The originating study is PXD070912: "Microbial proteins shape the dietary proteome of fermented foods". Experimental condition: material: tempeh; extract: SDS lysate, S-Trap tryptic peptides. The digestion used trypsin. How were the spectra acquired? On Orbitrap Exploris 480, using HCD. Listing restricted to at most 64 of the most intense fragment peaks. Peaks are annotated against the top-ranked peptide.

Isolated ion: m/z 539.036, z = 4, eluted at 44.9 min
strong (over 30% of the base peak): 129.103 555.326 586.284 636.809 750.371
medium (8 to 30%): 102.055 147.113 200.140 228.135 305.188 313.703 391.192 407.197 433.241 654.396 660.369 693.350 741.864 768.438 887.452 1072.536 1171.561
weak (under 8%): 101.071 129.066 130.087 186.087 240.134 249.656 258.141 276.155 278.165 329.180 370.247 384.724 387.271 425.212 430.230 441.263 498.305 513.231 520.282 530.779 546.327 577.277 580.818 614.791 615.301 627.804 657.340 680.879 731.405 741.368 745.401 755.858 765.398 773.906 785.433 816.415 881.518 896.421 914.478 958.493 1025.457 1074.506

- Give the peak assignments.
  147.11 = y1; 276.16 = y2; 407.20 = y3; 520.28 = y4; 657.34 = y5; 785.43 = y6; 914.48 = y7; 1074.51 = y8; 1171.56 = y9; 586.28 = y9^2; 391.19 = y9^3; 636.81 = y10^2; 693.35 = y11^2; 750.37 = y12^2; 370.25 = b3; 498.31 = b4; 249.66 = b4^2; 555.33 = b5; 278.17 = b5^2; 654.40 = b6; 768.44 = b7; 384.72 = b7^2; 881.52 = b8; 441.26 = b8^2; 129.10 = y1-H2O; 130.09 = y1-NH3; 577.28 = y9-H2O^2; 627.80 = y10-H2O^2; 741.37 = y12-H2O^2; 741.86 = y12-NH3^2; 240.13 = b2-NH3; 186.09 = internal QG; 200.14 = internal NL-CO; 228.14 = internal NL; 329.18 = internal NLT; 101.07 = Q immonium; 102.06 = E immonium

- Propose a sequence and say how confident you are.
  KQLQGVNLTPC[Carbamidomethyl]EKHIMEK
Estimated confidence: very high, 99%
Probable second peptide in the scan: AGESIKETAANIGASAK (3+, m/z 539.95): 129.07 = b2; 433.24 = y5; 546.33 = y6; 660.37 = y7; 731.41 = y8; 816.42 = b8; 887.45 = b9; 1072.54 = b11